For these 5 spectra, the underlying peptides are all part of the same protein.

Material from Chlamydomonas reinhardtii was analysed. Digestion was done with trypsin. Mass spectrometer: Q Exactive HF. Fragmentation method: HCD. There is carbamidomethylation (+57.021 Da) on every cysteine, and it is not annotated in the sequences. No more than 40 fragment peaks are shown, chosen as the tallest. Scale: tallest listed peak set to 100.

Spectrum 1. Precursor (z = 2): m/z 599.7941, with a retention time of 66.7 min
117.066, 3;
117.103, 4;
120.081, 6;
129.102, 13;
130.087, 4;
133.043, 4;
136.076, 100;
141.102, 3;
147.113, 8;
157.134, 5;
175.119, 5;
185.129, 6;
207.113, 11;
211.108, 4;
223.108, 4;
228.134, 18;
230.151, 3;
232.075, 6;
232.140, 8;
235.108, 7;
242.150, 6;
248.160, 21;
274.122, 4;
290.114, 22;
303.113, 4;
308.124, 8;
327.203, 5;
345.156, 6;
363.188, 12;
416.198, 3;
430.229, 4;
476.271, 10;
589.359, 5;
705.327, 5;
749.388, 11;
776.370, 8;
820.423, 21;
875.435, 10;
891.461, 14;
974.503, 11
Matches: {"GSYAACLLDTK": "near certain, 99%"}
Fragment ions: {"117.066": "a2", "129.102": "y1-H2O", "130.087": "y1-NH3", "133.043": "immonium C(cam)", "136.076": "immonium Y", "147.113": "y1", "207.113": "internal YA-CO", "230.151": "y2-H2O", "232.075": "internal AC", "235.108": "internal YA", "248.160": "y2", "274.122": "internal CL", "290.114": "b3-H2O", "303.113": "internal AAC", "308.124": "b3", "345.156": "internal ACL", "363.188": "y3", "416.198": "internal AACL", "476.271": "y4", "589.359": "y5", "749.388": "y6", "820.423": "y7", "891.461": "y8"}

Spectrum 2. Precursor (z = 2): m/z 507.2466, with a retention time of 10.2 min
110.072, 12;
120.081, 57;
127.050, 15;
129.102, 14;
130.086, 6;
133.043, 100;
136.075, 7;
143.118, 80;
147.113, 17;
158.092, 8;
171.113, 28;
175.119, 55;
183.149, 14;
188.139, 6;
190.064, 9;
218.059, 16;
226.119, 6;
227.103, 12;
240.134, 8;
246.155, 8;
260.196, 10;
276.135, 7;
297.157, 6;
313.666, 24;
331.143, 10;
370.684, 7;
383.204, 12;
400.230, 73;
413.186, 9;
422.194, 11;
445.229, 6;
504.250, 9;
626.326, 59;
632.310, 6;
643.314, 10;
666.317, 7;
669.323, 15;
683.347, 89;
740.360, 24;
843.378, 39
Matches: {"GLCGPEPQR": "near certain, 99%"}
Fragment ions: {"133.043": "immonium C(cam)", "143.118": "a2", "158.092": "y1-NH3", "171.113": "b2", "175.119": "y1", "190.064": "internal CG-CO", "218.059": "internal CG", "226.119": "internal PQ", "227.103": "internal PE", "313.666": "y5(2+)", "331.143": "b3", "383.204": "y3-NH3", "400.230": "y3", "413.186": "y7-H2O(2+)", "422.194": "y7(2+)", "626.326": "y5", "666.317": "y6-NH3", "683.347": "y6", "843.378": "y7"}

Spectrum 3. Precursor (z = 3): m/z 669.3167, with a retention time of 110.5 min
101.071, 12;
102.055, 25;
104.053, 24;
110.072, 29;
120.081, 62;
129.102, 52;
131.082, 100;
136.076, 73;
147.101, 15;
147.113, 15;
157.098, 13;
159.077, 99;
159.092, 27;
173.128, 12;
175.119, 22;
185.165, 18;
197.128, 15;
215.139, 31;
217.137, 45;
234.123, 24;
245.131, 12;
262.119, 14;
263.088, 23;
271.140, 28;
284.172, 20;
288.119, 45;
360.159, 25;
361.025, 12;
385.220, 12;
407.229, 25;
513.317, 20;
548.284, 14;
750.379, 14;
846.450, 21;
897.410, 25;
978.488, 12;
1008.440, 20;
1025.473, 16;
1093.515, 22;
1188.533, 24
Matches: {"SAEIGVNFYQSFDYTHK": "near certain, 99%"}
Fragment ions: {"101.071": "immonium Q", "102.055": "immonium E", "110.072": "immonium H", "120.081": "immonium F", "129.102": "y1-H2O", "131.082": "a2", "136.076": "immonium Y", "147.113": "y1", "157.098": "internal GV", "159.077": "b2", "234.123": "internal NF-CO", "262.119": "internal NF", "271.140": "internal GVN", "284.172": "y2", "288.119": "b3", "385.220": "y3", "548.284": "y4", "897.410": "y7", "1008.440": "y8-NH3", "1025.473": "y8", "1188.533": "y9"}

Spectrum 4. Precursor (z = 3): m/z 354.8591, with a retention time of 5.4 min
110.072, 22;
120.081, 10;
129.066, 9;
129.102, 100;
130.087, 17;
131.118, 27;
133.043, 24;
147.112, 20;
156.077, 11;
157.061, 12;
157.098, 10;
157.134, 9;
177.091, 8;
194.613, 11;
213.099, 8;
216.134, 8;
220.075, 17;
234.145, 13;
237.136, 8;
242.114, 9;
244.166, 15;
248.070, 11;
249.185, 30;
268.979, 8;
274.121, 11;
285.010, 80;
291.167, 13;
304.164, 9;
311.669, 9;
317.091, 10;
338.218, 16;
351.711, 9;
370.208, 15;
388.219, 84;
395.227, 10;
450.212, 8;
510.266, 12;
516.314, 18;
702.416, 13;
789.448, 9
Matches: {"LCSSVKPGSK": "near certain, 99%"}
Fragment ions: {"129.102": "y1-H2O", "130.087": "y1-NH3", "133.043": "immonium C(cam)", "147.112": "y1", "194.613": "y4(2+)", "216.134": "y2-H2O", "234.145": "y2", "242.114": "internal PGS", "274.121": "b2", "291.167": "y3", "351.711": "y7(2+)", "370.208": "y4-H2O", "388.219": "y4", "395.227": "y8(2+)", "516.314": "y5", "702.416": "y7", "789.448": "y8"}

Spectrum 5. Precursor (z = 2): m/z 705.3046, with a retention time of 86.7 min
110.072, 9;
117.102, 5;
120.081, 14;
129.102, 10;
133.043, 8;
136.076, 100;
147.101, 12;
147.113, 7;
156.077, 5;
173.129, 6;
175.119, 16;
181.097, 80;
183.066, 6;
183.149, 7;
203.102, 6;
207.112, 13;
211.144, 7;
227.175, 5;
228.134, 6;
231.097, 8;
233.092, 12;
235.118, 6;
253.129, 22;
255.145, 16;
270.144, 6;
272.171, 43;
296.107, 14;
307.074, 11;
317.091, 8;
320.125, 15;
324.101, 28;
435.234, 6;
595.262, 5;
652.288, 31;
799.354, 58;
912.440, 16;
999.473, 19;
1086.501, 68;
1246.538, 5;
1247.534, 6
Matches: {"YCSSLFGCYPR": "near certain, 99%"}
Fragment ions: {"120.081": "immonium F", "133.043": "immonium C(cam)", "136.076": "immonium Y", "175.119": "y1", "255.145": "y2-NH3", "272.171": "y2", "296.107": "a2", "324.101": "b2", "435.234": "y3", "595.262": "y4", "652.288": "y5", "799.354": "y6", "912.440": "y7", "999.473": "y8", "1086.501": "y9", "1246.538": "y10", "1247.534": "y10 13C"}

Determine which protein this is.
Pyruvate kinase (CHLRE_05g234700v5, A0A2K3DST4).